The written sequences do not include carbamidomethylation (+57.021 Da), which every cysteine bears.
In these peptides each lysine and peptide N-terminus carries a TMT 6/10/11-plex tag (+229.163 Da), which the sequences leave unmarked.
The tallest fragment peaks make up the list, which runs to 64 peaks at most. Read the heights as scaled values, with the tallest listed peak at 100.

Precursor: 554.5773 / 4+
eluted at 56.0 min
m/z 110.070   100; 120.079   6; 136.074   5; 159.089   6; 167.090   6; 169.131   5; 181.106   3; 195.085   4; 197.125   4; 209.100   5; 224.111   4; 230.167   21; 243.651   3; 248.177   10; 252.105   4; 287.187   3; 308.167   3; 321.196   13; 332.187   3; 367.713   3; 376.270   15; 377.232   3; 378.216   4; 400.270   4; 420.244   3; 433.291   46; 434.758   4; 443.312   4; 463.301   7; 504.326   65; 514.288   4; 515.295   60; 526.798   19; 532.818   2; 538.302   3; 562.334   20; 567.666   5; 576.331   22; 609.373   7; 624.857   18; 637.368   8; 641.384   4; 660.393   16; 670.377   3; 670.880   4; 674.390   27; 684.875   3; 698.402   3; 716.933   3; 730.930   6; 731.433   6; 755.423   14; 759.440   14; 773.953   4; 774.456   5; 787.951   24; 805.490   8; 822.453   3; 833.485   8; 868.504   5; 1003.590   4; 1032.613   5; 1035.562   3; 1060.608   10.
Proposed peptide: GLDPARVNVPVIGGHAGK
Certainty: 99%
Molecular formula: C93[13C]8H169N27[15N]2O26; Error: -9.1 ppm; Backbone bonds with an ion: 14 of 17; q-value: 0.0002; Source protein: Malate dehydrogenase, mitochondrial (Mdh2, P08249); Residues: 186-203; Order taken from the database: P4-R6, V7-N8
Annotated peaks:
110.07 → imm(H)
504.33 → y3
515.30 → b3
433.29 → y2
674.39 → b11++
787.95 → b14++
576.33 → b9++
230.17 → intact tag
526.80 → b8++
624.86 → b10++
376.27 → y1
755.42 → y6
759.44 → b13++
321.20 → y4++
637.37 → internal PARVNV
731.43 → b12++ isotope
730.93 → b12++
167.09 → internal GH-CO
209.10 → internal HA
169.13 → internal VP-CO
567.67 → y15+++
868.50 → y7
641.38 → y4
197.13 → internal VP
195.09 → internal GH
378.22 → y6++
400.27 → b2
434.76 → y7++
252.11 → internal GGH
822.45 → b6-NH3
698.40 → y5
287.19 → b1
1035.56 → b8-NH3
181.11 → internal HA-CO
420.24 → b6++
538.30 → internal PARVN
532.82 → y9++

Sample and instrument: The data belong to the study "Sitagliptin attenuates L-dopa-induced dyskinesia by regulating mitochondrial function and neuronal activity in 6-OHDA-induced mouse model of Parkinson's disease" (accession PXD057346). Species of origin: Mus musculus. Protease: trypsin. For these measurements the instrument was Orbitrap Exploris 240 and fragmentation was done by HCD.